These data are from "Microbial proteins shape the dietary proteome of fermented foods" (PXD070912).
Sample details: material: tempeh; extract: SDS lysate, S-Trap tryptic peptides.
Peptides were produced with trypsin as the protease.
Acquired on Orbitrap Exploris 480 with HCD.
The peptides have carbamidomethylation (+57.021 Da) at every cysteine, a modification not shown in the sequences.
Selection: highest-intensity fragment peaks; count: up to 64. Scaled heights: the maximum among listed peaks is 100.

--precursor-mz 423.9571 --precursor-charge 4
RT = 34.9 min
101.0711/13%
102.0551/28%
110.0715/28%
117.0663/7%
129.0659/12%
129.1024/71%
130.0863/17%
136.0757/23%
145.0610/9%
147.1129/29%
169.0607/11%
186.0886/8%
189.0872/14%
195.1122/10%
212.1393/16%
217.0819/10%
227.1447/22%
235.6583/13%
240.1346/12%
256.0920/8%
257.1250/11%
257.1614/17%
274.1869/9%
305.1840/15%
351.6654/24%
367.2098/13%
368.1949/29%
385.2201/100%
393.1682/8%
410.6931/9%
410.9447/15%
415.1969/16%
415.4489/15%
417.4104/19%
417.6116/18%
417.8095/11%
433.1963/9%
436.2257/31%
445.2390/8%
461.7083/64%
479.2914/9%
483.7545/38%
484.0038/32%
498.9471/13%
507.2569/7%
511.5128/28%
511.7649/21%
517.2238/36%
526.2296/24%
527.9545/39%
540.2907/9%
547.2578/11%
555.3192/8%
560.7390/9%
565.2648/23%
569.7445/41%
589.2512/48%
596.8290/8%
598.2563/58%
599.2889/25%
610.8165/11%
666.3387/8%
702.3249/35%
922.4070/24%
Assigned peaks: y_1+ +K at 147.1129; y_3+ +GT at 305.1840; y_4+ +M at 436.2257; y_5+ +E at 565.2648; y_6+ +H at 702.3249; y_6++ at 351.6654; y_7++ +Y at 433.1963; y_8+ +G at 922.4070; y_8++ at 461.7083; y_9++ +E at 526.2296; y_10++ +S at 569.7445; y_11++ +G at 598.2563; b_2+ +KQ at 257.1614; b_3+ +Q at 385.2201; y_1-H2O+ at 129.1024; y_1-NH3+ at 130.0863; y_5-H2O+ at 547.2578; y_9-H2O++ at 517.2238; y_10-H2O++ at 560.7390; y_11-H2O++ at 589.2512; b_2-NH3+ at 240.1346; b_3-H2O+ at 367.2098; b_3-NH3+ at 368.1949; internal GS-CO at 117.0663; internal GS at 145.0610; internal SE-CO at 189.0872; internal SE at 217.0819; internal QQ at 257.1250; immonium Q at 101.0711; immonium E at 102.0551; immonium H at 110.0715; immonium Y at 136.0757
Peptide candidates:
- KQQLGSEGYHEMGTK (high, 99%)
Elemental formula: C71H113N21O25S
Calculated mass: 1691.7937 Da
Bonds covered: 12 of 14
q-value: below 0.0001
Measured neutral mass: 1691.799 Da
Order taken from the database: K1-Q2, G13-T14